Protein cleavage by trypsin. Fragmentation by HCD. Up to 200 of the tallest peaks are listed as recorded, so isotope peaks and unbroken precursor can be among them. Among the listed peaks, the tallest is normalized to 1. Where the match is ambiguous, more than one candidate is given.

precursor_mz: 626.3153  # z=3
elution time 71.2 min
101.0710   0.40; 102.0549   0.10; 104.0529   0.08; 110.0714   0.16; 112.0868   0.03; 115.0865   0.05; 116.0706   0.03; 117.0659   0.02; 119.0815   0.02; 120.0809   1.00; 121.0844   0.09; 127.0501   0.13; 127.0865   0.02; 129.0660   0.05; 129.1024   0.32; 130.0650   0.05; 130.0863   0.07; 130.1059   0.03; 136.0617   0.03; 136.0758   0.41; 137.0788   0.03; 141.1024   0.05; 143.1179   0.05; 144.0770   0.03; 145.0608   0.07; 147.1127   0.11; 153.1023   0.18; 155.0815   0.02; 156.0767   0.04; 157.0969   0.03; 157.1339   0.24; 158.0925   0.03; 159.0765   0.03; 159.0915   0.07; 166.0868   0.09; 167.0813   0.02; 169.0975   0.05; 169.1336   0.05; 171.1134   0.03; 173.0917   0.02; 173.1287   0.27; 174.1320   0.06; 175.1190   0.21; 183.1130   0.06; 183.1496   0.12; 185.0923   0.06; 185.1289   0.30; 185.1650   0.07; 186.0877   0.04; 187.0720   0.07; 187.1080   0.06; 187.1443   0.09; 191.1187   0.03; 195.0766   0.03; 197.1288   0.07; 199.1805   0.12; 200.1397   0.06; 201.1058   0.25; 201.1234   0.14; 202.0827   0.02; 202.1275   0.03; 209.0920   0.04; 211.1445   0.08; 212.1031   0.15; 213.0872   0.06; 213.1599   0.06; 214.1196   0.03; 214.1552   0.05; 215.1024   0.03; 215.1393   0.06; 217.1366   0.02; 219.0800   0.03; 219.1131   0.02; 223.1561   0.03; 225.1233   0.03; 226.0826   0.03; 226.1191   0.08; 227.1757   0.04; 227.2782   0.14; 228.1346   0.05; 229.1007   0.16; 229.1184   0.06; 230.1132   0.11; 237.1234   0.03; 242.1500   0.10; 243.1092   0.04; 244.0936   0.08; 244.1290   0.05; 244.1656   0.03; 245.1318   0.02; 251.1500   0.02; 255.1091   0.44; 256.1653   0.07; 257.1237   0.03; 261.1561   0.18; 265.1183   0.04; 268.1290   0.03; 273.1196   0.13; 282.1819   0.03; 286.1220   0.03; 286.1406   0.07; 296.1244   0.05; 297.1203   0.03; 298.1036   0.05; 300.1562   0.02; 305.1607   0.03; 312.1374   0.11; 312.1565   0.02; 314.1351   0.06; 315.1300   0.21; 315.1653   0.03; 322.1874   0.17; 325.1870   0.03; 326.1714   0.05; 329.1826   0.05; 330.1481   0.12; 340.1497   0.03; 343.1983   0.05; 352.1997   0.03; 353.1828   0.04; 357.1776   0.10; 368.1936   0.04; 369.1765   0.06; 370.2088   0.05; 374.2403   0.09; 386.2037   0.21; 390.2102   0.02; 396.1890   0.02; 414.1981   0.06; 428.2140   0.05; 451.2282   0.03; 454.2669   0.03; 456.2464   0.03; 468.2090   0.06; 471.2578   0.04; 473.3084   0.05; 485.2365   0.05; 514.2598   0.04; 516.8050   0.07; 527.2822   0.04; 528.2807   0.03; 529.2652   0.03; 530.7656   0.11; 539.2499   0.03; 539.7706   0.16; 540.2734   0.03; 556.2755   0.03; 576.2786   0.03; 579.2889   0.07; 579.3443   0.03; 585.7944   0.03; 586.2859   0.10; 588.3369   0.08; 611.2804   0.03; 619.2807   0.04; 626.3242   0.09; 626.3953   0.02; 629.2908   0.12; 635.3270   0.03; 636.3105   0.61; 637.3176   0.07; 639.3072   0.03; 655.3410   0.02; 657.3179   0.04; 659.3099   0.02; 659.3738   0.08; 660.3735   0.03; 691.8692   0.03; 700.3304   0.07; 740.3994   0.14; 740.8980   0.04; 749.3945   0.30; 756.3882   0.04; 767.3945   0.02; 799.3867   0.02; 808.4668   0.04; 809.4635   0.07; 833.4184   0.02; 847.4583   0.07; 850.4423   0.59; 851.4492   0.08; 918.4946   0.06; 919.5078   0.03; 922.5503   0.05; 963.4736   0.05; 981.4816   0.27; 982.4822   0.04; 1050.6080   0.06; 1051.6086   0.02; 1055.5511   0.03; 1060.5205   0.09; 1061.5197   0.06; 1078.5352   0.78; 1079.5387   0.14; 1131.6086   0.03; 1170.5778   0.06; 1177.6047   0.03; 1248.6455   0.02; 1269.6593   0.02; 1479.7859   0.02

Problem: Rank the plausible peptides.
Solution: (carb)-TQLQDAVPMTLGQEFR - strong, 90%

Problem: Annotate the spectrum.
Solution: 101.07 -> immonium Q | 102.05 -> immonium E | 104.05 -> immonium M | 112.09 -> immonium R-NH3 | 117.07 -> a1 | 120.08 -> immonium F | 121.08 -> immonium F iso1 | 143.12 -> int AV-CO | 145.06 -> b1 | 158.09 -> y1-NH3 | 159.08 -> int DA-CO | 169.13 -> int VP-CO | 171.11 -> int AV | 175.12 -> y1 | 186.09 -> int GQ | 187.07 -> int DA | 187.14 -> int TL-CO | 197.13 -> int VP | 201.11 -> int PM-CO | 214.16 -> int QL-CO | 215.14 -> int TL | 226.12 -> y3^2 | 229.10 -> int PM | 242.15 -> int QL | 244.09 -> int QD | 255.11 -> b2-H2O | 273.12 -> b2 | 286.14 -> int DAV | 305.16 -> y2-NH3 | 312.14 -> int PMT-H2O | 315.13 -> int QDA | 322.19 -> y2 | 330.15 -> int PMT | 357.18 -> int LQD | 368.19 -> b3-H2O | 369.18 -> b3-NH3 | 370.21 -> int QLQ | 386.20 -> b3 | 414.20 -> int QDAV | 428.21 -> int LQDA | 451.23 -> y3 | 485.24 -> int QLQD | 514.26 -> b4 | 530.77 -> y9-H2O^2 | 539.77 -> y9^2 | 540.27 -> y9^2 iso1 | 579.29 -> y4 | 611.28 -> b5-H2O | 619.28 -> y5-NH3 | 629.29 -> b5 | 636.31 -> y5 | 637.32 -> y5 iso1 | 700.33 -> b6 | 749.39 -> y6 | 833.42 -> y7-NH3 | 850.44 -> y7 | 851.45 -> y7 iso1 | 963.47 -> y8-H2O | 981.48 -> y8 | 982.48 -> y8 iso1 | 1060.52 -> y9-H2O | 1061.52 -> y9-H2O iso1 | 1078.54 -> y9 | 1079.54 -> y9 iso1 | 1177.60 -> y10 | 1248.65 -> y11

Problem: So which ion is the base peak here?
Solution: The ion observed at m/z 120.0809 is immonium F. It represents the immonium ion of phenylalanine.

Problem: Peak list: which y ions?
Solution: y1, y2, y3, y4, y5, y6, y7, y8, y9, y10 and y11.

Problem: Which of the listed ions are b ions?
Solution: b1, b2, b3, b4, b5 and b6.

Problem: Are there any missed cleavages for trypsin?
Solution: None present.